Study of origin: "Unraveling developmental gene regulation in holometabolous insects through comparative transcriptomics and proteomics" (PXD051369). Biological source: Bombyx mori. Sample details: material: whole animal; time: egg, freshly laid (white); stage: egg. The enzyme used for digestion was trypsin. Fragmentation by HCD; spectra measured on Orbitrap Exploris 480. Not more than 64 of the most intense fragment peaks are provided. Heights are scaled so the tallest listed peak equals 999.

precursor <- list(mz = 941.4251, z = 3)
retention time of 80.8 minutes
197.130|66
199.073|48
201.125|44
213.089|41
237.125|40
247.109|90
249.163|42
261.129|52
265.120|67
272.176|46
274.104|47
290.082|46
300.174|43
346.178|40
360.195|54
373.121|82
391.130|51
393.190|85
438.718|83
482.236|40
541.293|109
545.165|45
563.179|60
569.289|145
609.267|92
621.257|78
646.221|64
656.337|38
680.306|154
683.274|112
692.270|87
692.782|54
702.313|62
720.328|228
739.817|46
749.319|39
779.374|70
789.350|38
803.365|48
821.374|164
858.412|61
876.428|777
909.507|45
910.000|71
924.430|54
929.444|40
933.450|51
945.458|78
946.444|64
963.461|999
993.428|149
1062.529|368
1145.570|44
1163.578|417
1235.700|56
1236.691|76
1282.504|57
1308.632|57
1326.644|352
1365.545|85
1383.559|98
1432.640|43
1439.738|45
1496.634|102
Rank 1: KM[Oxidation]ETDVTGDC[Carbamidomethyl]ETLYTVSPVASEW[Dioxidation]R
Confidence in the match: 85%
Mods: oxidation on M2, carbamidomethylation on C10 and dioxidation on W23
Calculated mass: 2821.2422 Da
Error: +4.0 ppm
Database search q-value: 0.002
Matched peaks:
y(2) 393.190
y(4) 609.267
y(5) 680.306
y(6) 779.374
y(7) 876.428
y(7)^2 438.718
y(8) 963.461
y(8)^2 482.236
y(9) 1062.529
y(10) 1163.578
y(11) 1326.644
y(12) 1439.738
b(5) 621.257
b(6) 720.328
b(7) 821.374
b(9) 993.428
b(11) 1282.504
b(12) 1383.559
b(13) 1496.634
y(7)-18 858.412
y(8)-18 945.458
y(10)-18 1145.570
y(11)-18 1308.632
b(6)-18 702.313
b(7)-18 803.365
b(12)-18 1365.545
b(12)-18^2 683.274
b(13)-64 1432.640
b(13)-18^2 739.817
int. PV 197.130
int. VT 201.125
int. YT-28 237.125
int. YT-18 247.109
int. YT 265.120
int. TGD 274.104
int. C[Carbamidomethyl]E 290.082
int. C[Carbamidomethyl]ET-18 373.121
int. C[Carbamidomethyl]ET 391.130